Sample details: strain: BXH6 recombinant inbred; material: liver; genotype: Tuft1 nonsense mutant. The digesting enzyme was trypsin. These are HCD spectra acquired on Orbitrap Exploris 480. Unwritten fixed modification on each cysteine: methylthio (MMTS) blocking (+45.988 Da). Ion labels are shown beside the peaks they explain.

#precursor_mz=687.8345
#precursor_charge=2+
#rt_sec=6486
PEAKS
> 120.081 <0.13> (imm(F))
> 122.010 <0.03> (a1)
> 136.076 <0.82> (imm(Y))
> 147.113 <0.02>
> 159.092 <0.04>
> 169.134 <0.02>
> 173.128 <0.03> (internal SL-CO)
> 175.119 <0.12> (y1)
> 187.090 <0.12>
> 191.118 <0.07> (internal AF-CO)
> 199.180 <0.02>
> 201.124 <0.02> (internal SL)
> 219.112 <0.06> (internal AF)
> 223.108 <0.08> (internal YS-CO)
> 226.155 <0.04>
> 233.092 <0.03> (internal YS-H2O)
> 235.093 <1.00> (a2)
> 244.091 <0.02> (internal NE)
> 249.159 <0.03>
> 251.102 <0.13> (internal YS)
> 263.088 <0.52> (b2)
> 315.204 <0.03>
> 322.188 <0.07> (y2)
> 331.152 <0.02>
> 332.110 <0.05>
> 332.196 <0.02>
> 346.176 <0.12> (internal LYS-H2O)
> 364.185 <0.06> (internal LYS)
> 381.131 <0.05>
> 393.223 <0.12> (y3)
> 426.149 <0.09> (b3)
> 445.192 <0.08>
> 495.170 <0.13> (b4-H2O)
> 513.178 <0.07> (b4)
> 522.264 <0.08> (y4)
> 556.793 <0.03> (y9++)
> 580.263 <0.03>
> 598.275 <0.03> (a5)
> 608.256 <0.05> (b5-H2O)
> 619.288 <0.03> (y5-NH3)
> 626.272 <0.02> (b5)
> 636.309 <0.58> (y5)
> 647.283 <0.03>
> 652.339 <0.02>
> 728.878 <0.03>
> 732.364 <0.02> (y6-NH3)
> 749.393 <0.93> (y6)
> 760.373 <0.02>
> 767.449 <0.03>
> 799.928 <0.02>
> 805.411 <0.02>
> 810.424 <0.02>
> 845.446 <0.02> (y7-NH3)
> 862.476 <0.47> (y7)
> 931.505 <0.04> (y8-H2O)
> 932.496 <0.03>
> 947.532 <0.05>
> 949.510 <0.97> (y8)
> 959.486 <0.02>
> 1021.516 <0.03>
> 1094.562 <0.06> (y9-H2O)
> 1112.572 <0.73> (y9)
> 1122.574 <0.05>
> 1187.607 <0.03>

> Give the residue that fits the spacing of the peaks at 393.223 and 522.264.
That is a gap of 129.041, so it matches glutamate (E) (residue mass 129.043).

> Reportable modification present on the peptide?
No, nothing to report.

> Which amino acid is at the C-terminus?
Arginine (R)

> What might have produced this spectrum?
CLYSLINEAFR
Estimated probability: 0.99